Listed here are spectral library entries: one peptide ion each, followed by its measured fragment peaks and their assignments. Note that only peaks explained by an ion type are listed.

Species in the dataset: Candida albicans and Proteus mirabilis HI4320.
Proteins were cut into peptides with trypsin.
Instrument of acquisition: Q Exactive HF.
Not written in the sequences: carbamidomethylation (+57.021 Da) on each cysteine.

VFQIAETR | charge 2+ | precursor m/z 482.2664
Mz = 120.081 | y = 100 | annotation = Imm-F,
Mz = 158.092 | y = 11 | annotation = y1-NH3,
Mz = 175.119 | y = 42 | annotation = y1,
Mz = 219.149 | y = 21 | annotation = a2,
Mz = 247.145 | y = 4 | annotation = b2,
Mz = 259.141 | y = 6 | annotation = y2-NH3,
Mz = 276.167 | y = 25 | annotation = y2,
Mz = 375.203 | y = 4 | annotation = b3,
Mz = 476.246 | y = 16 | annotation = y4,
Mz = 589.332 | y = 19 | annotation = y5,
Mz = 700.357 | y = 11 | annotation = y6-NH3,
Mz = 717.387 | y = 15 | annotation = y6
ID confidence: very strong, 99%

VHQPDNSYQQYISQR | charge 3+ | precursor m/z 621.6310
Mz = 136.076 | y = 100 | annotation = Imm-Y,
Mz = 158.092 | y = 7 | annotation = y1-NH3,
Mz = 175.119 | y = 28 | annotation = y1,
Mz = 185.092 | y = 3 | annotation = int(PD-CO),
Mz = 201.124 | y = 4 | annotation = int(IS),
Mz = 213.086 | y = 4 | annotation = int(PD),
Mz = 216.099 | y = 10 | annotation = int(SQ),
Mz = 237.135 | y = 38 | annotation = b2,
Mz = 266.124 | y = 8 | annotation = int(HQ),
Mz = 286.149 | y = 4 | annotation = y2-NH3,
Mz = 292.130 | y = 7 | annotation = int(YQ),
Mz = 303.176 | y = 6 | annotation = y2,
Mz = 327.131 | y = 4 | annotation = int(PDN),
Mz = 347.180 | y = 3 | annotation = b3-H2O,
Mz = 348.168 | y = 4 | annotation = b3-NH3,
Mz = 365.193 | y = 47 | annotation = b3,
Mz = 373.182 | y = 7 | annotation = y3-NH3,
Mz = 390.210 | y = 39 | annotation = y3,
Mz = 503.293 | y = 31 | annotation = y4,
Mz = 649.327 | y = 3 | annotation = y5-NH3,
Mz = 666.357 | y = 32 | annotation = y5,
Mz = 691.310 | y = 5 | annotation = b6,
Mz = 760.336 | y = 8 | annotation = b7-H2O,
Mz = 777.387 | y = 7 | annotation = y6-NH3,
Mz = 778.351 | y = 13 | annotation = b7,
Mz = 794.414 | y = 25 | annotation = y6,
Mz = 905.443 | y = 11 | annotation = y7-NH3,
Mz = 922.470 | y = 11 | annotation = y7
ID confidence: very strong, 99%

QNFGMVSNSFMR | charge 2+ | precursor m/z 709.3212
Mz = 120.081 | y = 100 | annotation = Imm-F,
Mz = 158.093 | y = 10 | annotation = y1-NH3,
Mz = 175.119 | y = 46 | annotation = y1,
Mz = 225.098 | y = 41 | annotation = b2-H2O,
Mz = 226.082 | y = 27 | annotation = b2-NH3,
Mz = 243.108 | y = 19 | annotation = b2,
Mz = 319.142 | y = 10 | annotation = int(NFG),
Mz = 373.151 | y = 30 | annotation = b3-NH3,
Mz = 390.175 | y = 7 | annotation = b3,
Mz = 430.171 | y = 48 | annotation = b4-NH3,
Mz = 540.261 | y = 11 | annotation = y4,
Mz = 654.308 | y = 12 | annotation = y5,
Mz = 724.315 | y = 10 | annotation = y6-NH3,
Mz = 741.334 | y = 65 | annotation = y6,
Mz = 840.399 | y = 56 | annotation = y7,
Mz = 971.447 | y = 14 | annotation = y8,
Mz = 1028.460 | y = 45 | annotation = y9,
Mz = 1175.524 | y = 21 | annotation = y10
ID confidence: very strong, 99%